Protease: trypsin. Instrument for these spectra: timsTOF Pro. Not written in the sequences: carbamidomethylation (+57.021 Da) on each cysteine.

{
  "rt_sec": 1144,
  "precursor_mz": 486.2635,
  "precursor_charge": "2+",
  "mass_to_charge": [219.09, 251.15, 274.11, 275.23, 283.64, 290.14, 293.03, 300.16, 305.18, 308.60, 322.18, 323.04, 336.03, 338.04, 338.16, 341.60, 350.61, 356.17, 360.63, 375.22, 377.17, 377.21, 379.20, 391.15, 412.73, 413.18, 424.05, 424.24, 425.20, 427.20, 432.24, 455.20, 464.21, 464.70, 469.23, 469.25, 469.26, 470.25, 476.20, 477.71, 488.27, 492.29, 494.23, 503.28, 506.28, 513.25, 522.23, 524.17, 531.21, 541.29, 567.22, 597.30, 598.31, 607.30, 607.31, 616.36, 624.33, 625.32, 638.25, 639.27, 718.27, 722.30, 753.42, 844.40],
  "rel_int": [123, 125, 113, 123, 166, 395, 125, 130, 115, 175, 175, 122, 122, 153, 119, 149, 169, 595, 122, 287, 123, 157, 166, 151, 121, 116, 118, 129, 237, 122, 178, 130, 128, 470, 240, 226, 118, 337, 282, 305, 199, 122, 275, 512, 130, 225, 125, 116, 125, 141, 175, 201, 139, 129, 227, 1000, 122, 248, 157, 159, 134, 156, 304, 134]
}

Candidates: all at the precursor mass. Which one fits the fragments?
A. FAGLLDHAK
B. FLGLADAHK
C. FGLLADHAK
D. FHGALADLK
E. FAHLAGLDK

Which one? E, FAHLAGLDK. Count the b and y ions that match: 3 for A, 1 for B, 1 for C, 2 for D and 9 for E.

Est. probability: 99%
Labelled peaks: [(375.22, "y3"), (432.24, "y4"), (503.28, "y5"), (616.36, "y6"), (753.42, "y7"), (377.21, "y7^2"), (412.73, "y8^2"), (356.17, "b3"), (469.25, "b4"), (338.16, "b3-18"), (379.20, "internal-HLAG")]